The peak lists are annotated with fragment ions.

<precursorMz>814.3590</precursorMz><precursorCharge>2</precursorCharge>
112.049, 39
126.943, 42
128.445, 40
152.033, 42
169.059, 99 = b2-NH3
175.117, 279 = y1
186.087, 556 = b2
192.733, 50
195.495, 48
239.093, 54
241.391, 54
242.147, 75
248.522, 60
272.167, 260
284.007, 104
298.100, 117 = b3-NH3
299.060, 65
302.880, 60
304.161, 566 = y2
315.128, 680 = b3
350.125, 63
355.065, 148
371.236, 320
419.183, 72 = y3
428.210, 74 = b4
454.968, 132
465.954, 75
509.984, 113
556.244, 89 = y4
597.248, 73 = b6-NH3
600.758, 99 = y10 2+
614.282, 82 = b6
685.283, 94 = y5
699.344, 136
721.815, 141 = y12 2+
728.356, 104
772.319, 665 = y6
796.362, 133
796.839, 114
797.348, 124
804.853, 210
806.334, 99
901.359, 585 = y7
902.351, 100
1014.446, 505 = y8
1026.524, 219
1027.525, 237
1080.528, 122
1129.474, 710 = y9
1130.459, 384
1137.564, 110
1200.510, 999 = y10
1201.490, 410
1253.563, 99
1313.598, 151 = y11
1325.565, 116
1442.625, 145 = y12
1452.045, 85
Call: GQELADLESEHDER
P(correct): 99%
Modified residues: none
Molecular formula: C65H102N20O29
Precursor mass error: -5.3 ppm
Source protein: Zinc finger protein 692 (ZNF692, Q9BU19)
Residues: 154-167
Order not shown by the fragments: G1-Q2

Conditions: Species sampled: Homo sapiens. Note that fragmentation was by HCD.